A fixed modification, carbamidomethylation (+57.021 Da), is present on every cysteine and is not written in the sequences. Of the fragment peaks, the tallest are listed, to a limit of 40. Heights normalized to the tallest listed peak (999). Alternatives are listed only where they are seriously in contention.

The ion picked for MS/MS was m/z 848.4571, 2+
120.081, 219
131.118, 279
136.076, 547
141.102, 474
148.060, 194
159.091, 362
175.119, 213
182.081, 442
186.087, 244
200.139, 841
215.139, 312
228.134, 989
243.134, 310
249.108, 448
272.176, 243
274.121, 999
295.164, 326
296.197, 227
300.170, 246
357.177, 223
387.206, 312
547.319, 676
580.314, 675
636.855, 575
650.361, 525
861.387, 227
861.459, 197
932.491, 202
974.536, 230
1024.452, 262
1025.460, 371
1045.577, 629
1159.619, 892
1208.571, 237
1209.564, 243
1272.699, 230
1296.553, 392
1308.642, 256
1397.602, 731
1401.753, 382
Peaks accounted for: 182.081 -> y1 +Y | 295.164 -> y2 +L | 228.134 -> b2 +NI | 650.361 -> b6 | 861.459 -> b8 +PN | 974.536 -> b9 +L | 1045.577 -> b10 +A | 1159.619 -> b11 +N | 580.314 -> b11(2+) | 1272.699 -> b12 +I | 636.855 -> b12(2+) | 1401.753 -> b13 +E | 200.139 -> a2 | 186.087 -> int AN | 215.139 -> int IT | 243.134 -> int IE | 357.177 -> int NIE | 136.076 -> immonium Y
Assignment: NIITHAPNLANIELY
Posterior probability: 0.99
Other candidates: none in contention
Modifications: none
Calculated monoisotopic mass: 1694.8992 Da
Error: +0.3 ppm
Intensity explained: 52%
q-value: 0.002

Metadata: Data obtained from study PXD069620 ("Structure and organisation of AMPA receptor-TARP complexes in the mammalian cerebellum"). The biological material was derived from Sus scrofa domesticus. Conditions of this sample: material: cerebellar synaptosome AMPA receptor complexes; treatment: GluA4 nanobody (Nb74) pull-down. The proteins had been digested by trypsin. MS instrument: Q Exactive Plus | fragmentation: HCD.